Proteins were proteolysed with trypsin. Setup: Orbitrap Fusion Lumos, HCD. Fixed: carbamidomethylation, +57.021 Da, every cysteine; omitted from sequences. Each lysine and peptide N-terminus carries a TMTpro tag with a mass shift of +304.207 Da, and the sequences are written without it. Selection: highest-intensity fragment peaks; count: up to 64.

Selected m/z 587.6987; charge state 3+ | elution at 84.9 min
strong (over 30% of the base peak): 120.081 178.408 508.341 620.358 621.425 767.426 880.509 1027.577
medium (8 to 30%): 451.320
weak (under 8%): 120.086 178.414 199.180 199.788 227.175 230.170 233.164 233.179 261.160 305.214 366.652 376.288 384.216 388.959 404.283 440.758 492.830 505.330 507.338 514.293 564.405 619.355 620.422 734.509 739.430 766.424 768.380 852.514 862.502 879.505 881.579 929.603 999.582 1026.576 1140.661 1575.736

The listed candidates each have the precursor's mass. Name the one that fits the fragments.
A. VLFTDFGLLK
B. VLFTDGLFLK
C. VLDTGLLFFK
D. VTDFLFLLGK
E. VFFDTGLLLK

D = VTDFLFLLGK.

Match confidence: confident, 99%
Peak identities: y1+ +K 451.320 | y2+ +G 508.341 | y3+ +L 621.425 | y4+ +L 734.509 | y5+ +F 881.579 | b1+ +V 404.283 | b2+ +T 505.330 | b3+ +D 620.358 | b4+ +F 767.426 | b5+ +L 880.509 | b6+ +F 1027.577 | b7+ +L 1140.661 | b5-H2O+ 862.502 | a1+ 376.288 | a4+ 739.430 | a5+ 852.514 | a6+ 999.582 | int(LL-CO) 199.180 | int(LL) 227.175 | int(FL-CO) 233.164 | int(FL) 261.160 | Imm-F 120.081 | whole tag 305.214